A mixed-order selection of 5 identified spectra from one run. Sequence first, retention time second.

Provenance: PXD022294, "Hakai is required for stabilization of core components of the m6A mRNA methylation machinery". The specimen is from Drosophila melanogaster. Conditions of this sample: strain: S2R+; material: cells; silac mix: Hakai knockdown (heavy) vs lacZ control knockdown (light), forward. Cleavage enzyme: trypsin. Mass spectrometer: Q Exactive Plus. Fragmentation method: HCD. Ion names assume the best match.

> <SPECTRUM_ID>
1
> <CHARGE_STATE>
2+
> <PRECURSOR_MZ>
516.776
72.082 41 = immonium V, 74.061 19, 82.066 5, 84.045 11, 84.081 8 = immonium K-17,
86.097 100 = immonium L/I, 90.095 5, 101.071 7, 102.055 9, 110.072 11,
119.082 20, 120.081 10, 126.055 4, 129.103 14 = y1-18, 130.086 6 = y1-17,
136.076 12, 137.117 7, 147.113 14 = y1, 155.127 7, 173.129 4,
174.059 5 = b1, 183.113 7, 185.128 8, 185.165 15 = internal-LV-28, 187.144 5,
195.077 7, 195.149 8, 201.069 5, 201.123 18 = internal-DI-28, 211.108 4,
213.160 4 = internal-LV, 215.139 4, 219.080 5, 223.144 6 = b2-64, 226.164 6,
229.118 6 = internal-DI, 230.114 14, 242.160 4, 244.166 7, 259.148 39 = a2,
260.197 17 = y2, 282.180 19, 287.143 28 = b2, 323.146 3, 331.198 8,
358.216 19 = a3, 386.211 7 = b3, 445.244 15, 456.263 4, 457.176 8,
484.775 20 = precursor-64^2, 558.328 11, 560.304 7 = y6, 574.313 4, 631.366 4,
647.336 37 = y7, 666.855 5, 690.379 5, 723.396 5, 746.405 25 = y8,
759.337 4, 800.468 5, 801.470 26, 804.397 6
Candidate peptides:
#1 [Delta:H(2)C(2)]-M[Oxidation]LVSGAGDIK (90%)
Eluted at 74.1 min

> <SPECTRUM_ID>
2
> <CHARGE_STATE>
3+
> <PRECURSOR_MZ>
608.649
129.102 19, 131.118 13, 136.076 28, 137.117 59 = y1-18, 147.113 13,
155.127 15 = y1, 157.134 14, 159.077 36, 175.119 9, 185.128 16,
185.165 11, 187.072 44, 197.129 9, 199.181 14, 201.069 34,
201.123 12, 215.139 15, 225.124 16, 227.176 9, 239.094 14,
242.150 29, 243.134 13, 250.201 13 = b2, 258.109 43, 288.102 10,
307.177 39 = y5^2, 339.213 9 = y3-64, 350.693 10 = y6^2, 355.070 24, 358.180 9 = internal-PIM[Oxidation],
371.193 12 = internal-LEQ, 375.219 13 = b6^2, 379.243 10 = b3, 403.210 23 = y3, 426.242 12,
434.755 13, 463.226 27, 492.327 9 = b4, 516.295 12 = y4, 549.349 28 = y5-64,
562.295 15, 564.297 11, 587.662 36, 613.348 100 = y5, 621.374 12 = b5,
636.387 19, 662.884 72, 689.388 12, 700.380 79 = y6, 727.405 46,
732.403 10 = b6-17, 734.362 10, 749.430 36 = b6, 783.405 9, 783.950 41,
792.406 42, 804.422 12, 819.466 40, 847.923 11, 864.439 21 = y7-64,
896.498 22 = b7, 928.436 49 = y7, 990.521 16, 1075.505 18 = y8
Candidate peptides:
#1 LK[Label:13C(6)15N(2)]ELEQFC[Nethylmaleimide]SPIM[Oxidation]TK[Label:13C(6)15N(2)] (99%)
Eluted at 98.6 min

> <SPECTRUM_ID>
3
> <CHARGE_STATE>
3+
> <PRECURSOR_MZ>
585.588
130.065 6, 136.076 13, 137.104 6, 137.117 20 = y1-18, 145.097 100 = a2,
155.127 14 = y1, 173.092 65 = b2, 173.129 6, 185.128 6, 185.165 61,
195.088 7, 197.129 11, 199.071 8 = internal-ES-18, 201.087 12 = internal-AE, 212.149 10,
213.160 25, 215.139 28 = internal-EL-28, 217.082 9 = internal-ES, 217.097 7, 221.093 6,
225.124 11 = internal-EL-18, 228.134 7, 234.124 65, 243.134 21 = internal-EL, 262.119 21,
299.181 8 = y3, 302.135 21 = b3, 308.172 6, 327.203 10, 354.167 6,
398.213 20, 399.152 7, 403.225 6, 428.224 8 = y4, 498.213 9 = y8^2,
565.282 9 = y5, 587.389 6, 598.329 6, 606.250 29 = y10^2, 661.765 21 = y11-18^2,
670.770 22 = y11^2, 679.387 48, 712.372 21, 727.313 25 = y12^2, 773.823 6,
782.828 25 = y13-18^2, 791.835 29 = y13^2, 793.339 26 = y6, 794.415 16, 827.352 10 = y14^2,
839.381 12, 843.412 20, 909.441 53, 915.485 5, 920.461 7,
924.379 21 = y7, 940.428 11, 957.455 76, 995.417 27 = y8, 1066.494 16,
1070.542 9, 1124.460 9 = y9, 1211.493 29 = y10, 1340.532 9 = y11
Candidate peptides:
#1 TAELESEAMC[Nethylmaleimide]HEGSK[Label:13C(6)15N(2)] (99%)
Eluted at 55.3 min

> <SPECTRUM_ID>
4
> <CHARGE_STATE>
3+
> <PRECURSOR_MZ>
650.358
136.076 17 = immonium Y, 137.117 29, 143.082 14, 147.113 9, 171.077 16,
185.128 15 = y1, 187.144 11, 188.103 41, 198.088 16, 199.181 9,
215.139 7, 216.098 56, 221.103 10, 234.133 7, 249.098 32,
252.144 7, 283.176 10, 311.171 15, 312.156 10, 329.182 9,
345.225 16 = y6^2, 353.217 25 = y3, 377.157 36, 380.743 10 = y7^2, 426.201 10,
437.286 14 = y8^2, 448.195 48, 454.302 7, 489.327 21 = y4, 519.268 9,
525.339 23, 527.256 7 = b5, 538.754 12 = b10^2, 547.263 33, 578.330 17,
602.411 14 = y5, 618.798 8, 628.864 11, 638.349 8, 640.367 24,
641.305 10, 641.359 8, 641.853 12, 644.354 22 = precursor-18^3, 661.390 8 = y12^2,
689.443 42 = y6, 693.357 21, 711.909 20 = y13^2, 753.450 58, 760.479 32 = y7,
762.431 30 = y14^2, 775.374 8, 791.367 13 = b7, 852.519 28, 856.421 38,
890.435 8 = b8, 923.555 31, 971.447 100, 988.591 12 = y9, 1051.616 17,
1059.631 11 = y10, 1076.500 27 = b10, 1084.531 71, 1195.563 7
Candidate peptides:
#1 SSDK[Label:13C(6)15N(2)]TTYVADLASLK[Label:13C(6)15N(2)]PAR[Label:13C(6)15N(4)] (99%)
Eluted at 78.8 min

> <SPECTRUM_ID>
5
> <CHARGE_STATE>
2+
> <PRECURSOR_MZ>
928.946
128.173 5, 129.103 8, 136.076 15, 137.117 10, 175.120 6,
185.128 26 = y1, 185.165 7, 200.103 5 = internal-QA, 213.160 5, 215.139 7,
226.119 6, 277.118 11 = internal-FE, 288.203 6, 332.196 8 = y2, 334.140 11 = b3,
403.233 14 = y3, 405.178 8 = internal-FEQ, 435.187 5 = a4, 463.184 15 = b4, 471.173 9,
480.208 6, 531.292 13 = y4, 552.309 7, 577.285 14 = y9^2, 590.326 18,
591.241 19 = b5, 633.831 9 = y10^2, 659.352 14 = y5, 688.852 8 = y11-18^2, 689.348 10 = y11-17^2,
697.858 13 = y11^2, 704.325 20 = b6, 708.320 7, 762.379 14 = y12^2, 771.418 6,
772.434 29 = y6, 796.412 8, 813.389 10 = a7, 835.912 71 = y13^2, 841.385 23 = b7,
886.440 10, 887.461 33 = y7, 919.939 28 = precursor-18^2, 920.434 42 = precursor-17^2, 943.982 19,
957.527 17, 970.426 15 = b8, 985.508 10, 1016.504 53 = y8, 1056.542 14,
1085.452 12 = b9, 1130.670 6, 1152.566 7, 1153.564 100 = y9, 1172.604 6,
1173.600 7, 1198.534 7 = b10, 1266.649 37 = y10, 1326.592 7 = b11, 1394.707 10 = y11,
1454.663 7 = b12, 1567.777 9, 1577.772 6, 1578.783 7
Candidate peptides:
#1 ADFEQLHEDLQQAFR[Label:13C(6)15N(4)] (99%)
Eluted at 117.9 min